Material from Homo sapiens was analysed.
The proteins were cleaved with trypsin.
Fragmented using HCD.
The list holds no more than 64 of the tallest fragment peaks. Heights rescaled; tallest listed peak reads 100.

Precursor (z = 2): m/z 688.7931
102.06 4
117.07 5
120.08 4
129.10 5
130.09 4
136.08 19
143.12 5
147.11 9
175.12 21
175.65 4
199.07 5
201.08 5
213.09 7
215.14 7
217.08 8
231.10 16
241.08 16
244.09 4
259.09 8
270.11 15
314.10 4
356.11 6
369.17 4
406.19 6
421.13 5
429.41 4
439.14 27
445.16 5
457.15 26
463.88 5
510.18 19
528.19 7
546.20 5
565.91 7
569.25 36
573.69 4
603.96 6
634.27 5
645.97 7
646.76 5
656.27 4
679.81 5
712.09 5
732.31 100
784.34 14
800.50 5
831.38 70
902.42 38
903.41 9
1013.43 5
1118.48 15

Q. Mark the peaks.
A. 102.06 (a(1)); 136.08 (imm Y); 175.12 (y(1)); 199.07 (int DT-H2O); 217.08 (int DT); 231.10 (a(2)); 241.08 (b(2)-H2O); 259.09 (b(2)); 356.11 (b(3)-H2O); 406.19 (y(3)); 457.15 (b(4)-H2O); 528.19 (b(5)-H2O); 546.20 (b(5)); 569.25 (y(4)); 732.31 (y(5)); 831.38 (y(6)); 902.42 (y(7)); 1118.48 (y(9))

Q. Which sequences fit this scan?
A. [+42.0106]-SEDTAVYYC[+57.0215]AR
Chance of being right: 99%

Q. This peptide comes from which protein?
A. Immunoglobulin heavy variable 1-69D (IGHV1-69D, A0A0B4J2H0), residues 107 to 117; it is shared, with other genes numbering 4.